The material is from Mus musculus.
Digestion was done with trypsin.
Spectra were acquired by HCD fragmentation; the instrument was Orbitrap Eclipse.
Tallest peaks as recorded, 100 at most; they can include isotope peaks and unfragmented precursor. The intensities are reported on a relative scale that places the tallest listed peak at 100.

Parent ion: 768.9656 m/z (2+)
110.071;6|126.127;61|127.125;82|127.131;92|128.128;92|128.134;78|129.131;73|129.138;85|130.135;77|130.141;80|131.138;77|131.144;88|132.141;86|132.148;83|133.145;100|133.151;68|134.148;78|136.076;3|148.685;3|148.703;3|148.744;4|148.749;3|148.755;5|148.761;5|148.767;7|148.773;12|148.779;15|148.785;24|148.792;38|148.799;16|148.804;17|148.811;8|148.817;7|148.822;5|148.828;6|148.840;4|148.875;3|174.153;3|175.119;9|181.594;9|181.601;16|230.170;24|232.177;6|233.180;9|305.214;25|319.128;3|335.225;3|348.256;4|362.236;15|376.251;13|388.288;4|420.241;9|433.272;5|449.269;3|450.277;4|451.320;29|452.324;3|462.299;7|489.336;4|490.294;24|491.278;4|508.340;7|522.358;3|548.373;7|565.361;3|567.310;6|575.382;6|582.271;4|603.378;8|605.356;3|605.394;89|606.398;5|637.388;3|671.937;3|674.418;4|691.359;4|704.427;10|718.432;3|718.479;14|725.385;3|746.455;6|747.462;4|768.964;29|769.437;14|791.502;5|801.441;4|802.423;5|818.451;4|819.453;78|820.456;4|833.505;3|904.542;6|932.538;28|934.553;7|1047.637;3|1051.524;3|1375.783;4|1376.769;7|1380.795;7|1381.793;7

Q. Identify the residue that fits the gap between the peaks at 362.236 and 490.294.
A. Taking the difference yields 128.058, in agreement with glutamine (Q), residue mass 128.059.

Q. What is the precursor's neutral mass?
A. Neutral mass: 1535.917 Da; formula: (m/z − 1.00728) × 2.

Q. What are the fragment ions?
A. y1+ (451.320), y2+ (508.340), y3+ (605.394), y4+ (718.479), y5+ (833.505), y6+ (934.553), y7+ (1047.637), b1+ (362.236), b2+ (490.294), b3+ (603.378), b4+ (704.427), b5+ (819.453), b6+ (932.538), b5-H2O+ (801.441), b5-NH3+ (802.423), a2+ (462.299), a3+ (575.382), a6+ (904.542), prec++ (768.964), cleaved tag (305.214), tag reporter (126.127), tag reporter (127.125), tag reporter (127.131), tag reporter (128.128), tag reporter (128.134), tag reporter (129.131), tag reporter (129.138), tag reporter (130.135), tag reporter (130.141), tag reporter (131.138), tag reporter (131.144), tag reporter (132.141), tag reporter (132.148), tag reporter (133.145), tag reporter (133.151), tag reporter (134.148), y1+ isotope (452.324), y3+ isotope (606.398), b5+ isotope (820.456)

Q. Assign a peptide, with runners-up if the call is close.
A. [+304.2071]-GQLTDIPGK[+304.2071]
Estimated confidence: secure
Could also be: -

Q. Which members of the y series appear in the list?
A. y1, y2, y3, y4, y5, y6 and y7.

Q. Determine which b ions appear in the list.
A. b1, b2, b3, b4, b5 and b6.